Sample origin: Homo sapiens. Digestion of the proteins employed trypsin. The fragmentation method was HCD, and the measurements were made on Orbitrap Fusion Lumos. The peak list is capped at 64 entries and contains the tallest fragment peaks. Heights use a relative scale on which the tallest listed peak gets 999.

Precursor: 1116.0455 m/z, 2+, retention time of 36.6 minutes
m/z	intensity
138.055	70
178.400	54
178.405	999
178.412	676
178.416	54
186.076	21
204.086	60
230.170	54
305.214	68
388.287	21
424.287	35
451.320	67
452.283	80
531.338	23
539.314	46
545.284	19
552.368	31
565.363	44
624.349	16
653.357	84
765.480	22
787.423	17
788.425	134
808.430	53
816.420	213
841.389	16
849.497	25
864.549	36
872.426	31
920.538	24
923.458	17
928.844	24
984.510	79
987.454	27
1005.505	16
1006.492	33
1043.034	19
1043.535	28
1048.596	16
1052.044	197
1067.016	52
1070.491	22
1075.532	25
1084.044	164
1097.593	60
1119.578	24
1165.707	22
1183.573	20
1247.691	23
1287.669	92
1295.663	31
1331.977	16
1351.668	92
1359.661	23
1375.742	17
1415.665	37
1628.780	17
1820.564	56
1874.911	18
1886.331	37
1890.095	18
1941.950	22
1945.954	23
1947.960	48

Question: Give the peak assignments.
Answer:
305.214: cleaved tag
424.287: a1
451.320: y1
452.283: b1
539.314: b2
565.363: y2
653.357: b4
788.425: a5
808.430: y4-CH4SO
816.420: b5
872.426: y4
923.458: y5-CH4SO
984.510: b7
987.454: y5
1070.491: y6-CH4SO
1084.044: parent-CH4SO++
1097.593: b8
1183.573: y7-CH4SO
1295.663: b10-CH4SO
1351.668: y9-CH4SO
1359.661: b10
1415.665: y9
1628.780: y12-CH4SO

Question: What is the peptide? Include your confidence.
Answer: {"[+304.2071]-FSGGYPALM[+15.9949]DC[+57.0215]M[+15.9949]NK[+304.2071]": "99%"}

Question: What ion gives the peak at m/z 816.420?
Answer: The ion at m/z 816.420 is b5, corresponding to the first 5 residues (FSGGY), charge 1+.

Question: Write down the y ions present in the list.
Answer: y1, y2, y4, y5 and y9.

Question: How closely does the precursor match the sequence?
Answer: The calculated m/z is 1116.0432, so the error is +2.1 ppm.

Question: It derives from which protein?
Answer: Protein NipSnap homolog 1 (NIPSNAP1, Q9BPW8), residues 128 to 141.